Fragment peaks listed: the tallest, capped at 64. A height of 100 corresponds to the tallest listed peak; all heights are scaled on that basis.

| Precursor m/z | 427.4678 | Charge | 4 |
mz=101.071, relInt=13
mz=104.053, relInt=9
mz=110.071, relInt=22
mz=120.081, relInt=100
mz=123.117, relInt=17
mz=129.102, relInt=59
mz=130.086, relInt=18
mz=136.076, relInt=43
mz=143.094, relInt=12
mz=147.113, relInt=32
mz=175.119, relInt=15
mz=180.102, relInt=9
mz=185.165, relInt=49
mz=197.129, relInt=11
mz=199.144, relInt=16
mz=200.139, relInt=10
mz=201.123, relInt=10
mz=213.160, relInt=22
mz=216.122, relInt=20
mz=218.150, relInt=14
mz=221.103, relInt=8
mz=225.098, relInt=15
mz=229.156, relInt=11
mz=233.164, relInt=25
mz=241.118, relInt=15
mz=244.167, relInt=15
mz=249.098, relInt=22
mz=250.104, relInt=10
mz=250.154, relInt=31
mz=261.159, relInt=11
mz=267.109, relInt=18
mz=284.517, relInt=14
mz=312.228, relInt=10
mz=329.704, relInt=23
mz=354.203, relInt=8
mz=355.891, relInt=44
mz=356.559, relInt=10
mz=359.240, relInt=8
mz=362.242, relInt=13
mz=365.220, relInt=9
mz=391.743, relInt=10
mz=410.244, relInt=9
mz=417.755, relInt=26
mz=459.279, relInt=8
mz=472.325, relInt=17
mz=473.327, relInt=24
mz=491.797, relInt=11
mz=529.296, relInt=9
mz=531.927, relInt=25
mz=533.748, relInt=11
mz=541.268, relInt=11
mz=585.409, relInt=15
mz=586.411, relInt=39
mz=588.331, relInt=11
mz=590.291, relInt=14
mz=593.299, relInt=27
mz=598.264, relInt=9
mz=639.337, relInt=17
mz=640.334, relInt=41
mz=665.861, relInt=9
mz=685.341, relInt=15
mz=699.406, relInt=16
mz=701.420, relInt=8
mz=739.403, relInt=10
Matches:
1. LSHNLDRDLDYFAK | 0.99
Modified residues: none
Molecular formula: C76H115N21O24
Matched intensity: 30%
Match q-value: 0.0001
Measured neutral mass: 1705.842 Da
Order not fixed by the main ion series: N4-D10
Assigned peaks:
147.113 y1
218.150 y2
365.220 y3
685.341 y11^2
531.927 y13^3
201.123 b2
590.291 b10^2
129.102 y1-H2O
130.086 y1-NH3
200.139 y2-H2O
110.071 imm H
120.081 imm F
136.076 imm Y

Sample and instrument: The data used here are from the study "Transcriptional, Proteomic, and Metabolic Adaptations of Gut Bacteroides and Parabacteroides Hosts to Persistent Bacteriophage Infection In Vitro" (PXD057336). Protein cleavage by trypsin. Mass spectrometer: Orbitrap Exploris 480. Fragmentation method: HCD.